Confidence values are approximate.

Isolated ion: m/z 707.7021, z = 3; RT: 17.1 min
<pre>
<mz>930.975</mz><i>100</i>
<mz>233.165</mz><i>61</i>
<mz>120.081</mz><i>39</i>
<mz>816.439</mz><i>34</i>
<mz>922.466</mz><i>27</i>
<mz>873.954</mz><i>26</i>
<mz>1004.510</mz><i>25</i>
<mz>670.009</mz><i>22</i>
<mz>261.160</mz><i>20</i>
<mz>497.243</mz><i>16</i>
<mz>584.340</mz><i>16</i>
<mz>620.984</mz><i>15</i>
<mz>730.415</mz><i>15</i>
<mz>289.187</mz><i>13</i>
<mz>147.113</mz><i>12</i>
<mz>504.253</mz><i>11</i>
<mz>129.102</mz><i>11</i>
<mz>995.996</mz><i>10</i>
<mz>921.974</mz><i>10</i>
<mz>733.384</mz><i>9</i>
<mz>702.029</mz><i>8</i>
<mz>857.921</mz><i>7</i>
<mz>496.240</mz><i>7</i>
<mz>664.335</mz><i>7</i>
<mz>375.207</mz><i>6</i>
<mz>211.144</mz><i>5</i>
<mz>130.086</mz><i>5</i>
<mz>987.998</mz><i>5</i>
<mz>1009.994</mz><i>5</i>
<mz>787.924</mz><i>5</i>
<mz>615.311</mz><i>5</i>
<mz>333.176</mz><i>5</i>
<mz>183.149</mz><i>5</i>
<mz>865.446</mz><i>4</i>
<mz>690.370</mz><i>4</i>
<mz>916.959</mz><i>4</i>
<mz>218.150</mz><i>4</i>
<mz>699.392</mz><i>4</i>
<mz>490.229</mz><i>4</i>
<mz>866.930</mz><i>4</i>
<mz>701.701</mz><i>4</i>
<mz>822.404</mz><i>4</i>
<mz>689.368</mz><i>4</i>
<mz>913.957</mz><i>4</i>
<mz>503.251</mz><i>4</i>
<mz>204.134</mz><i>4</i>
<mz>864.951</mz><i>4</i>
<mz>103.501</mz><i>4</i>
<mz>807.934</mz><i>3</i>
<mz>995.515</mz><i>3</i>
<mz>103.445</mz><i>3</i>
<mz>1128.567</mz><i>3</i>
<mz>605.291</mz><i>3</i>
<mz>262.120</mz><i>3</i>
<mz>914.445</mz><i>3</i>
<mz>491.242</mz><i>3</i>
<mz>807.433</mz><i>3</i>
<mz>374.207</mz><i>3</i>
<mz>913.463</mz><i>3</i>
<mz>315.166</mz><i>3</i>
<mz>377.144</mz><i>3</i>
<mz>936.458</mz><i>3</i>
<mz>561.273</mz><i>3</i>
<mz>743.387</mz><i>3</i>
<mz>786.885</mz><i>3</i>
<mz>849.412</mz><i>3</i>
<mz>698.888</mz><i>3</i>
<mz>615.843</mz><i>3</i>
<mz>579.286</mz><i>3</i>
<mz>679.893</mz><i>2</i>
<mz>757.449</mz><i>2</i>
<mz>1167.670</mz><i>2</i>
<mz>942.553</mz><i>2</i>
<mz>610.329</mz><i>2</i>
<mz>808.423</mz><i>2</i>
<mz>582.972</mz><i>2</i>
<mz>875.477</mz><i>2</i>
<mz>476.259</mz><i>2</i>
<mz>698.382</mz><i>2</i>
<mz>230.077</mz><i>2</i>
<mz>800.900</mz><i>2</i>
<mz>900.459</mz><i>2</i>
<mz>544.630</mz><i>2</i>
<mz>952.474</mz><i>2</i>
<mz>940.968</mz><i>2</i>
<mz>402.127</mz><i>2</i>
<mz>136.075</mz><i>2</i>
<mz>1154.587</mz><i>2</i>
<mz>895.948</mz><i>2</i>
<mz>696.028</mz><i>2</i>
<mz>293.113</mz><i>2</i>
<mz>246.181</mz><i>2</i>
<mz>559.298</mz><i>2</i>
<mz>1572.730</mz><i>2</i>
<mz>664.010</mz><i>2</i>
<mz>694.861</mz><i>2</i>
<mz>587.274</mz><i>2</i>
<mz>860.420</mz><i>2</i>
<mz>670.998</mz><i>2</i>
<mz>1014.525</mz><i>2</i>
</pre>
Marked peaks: y1 +K = 147.113, y2 +A = 218.150, y3 +A = 289.187, y5 +SD = 491.242, y6 +N = 605.291, y7 +K = 733.384, y10(2+) +RLD = 559.298, y11(2+) +L = 615.843, y12(2+) +K = 679.893, y13(2+) +T = 730.415, y14(2+) +D = 787.924, y15(2+) +G = 816.439, y16(2+) +D = 873.954, y16(3+) = 582.972, y17(2+) +N = 930.975, y17(3+) = 620.984, y18(3+) +F = 670.009, b2 +LF = 261.160, b3 +N = 375.207, b4 +D = 490.229, b9 = 1004.510, b12(2+) +RLD = 694.861, b16(2+) = 916.959, b17(2+) +A = 952.474, b18(2+) +A = 987.998, y1-18 = 129.102, y1-17 = 130.086, y6-18 = 587.274, y15-17(2+) = 807.934, y16-18(2+) = 864.951, y16-17(2+) = 865.446, y17-18(2+) = 921.974, y17-17(2+) = 922.466, y18-17(2+) = 995.996, a2 = 233.165, p-18(3+) = 701.701, p-17(3+) = 702.029, int ND = 230.077, int FN = 262.120, int FND = 377.144, int NDGD = 402.127, immonium F = 120.081
Top hit: LFNDGDTKLRLDKNSDAAK - 0.99
Mods: none | Elemental formula: C90H149N27O32 | Calculated monoisotopic mass: 2120.0862 Da | Precursor mass error: -0.8 ppm | Organism: Akkermansia muciniphila | Measured neutral mass: 2120.084 Da

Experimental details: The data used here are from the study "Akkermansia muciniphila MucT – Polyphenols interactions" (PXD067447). Sample: Akkermansia muciniphila ATCC BAA-835. Conditions of this sample: strain: MucT (ATCC BAA-835); material: cells; medium: basal medium; treatment: vehicle control; time: 21 h. Proteolytic enzyme: trypsin. The peptide ions were fragmented by HCD; the mass spectrometer was Orbitrap Exploris 480.